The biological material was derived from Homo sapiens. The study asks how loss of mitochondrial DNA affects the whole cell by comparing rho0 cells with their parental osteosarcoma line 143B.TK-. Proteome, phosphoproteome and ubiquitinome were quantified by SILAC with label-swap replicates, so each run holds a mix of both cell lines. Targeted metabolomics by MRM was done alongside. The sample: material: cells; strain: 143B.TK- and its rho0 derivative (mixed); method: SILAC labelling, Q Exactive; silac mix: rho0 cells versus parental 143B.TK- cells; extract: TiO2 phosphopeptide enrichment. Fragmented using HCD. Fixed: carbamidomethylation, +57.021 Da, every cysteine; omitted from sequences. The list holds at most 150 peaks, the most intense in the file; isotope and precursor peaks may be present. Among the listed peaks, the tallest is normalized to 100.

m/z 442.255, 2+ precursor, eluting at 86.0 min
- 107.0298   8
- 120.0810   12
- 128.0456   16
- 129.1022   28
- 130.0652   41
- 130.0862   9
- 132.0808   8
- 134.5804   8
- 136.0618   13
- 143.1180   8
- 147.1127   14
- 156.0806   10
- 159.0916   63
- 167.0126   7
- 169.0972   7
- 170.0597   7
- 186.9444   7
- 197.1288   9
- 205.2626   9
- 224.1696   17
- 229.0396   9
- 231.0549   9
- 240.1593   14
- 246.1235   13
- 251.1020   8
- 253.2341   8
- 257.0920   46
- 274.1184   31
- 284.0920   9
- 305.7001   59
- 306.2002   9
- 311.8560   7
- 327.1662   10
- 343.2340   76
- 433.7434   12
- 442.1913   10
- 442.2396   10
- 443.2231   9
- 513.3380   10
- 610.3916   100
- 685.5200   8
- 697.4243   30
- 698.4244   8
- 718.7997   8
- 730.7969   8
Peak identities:
* 147.1127 = y(1)
* 343.2340 = y(3)
* 513.3380 = y(5)
* 610.3916 = y(6)
* 305.7001 = y(6)^2+
* 697.4243 = y(7)
* 274.1184 = b(2)
* 129.1022 = y(1)-H2O
* 130.0862 = y(1)-NH3
* 246.1235 = a(2)
* 433.7434 = prec-NH3^2+
* 169.0972 = int. PA
* 197.1288 = int. VP
* 159.0916 = imm. W
* 306.2002 = y(6)^2+ isotope
* 698.4244 = y(7) isotope
Best hit: WSPAVPVK, 99%
Molecular formula: C43H66N10O10 | Calculated monoisotopic mass: 882.4963 Da | Cleavages seen: 5 of 7 | From protein: Serine/arginine repetitive matrix protein 1 (SRRM1, Q8IYB3)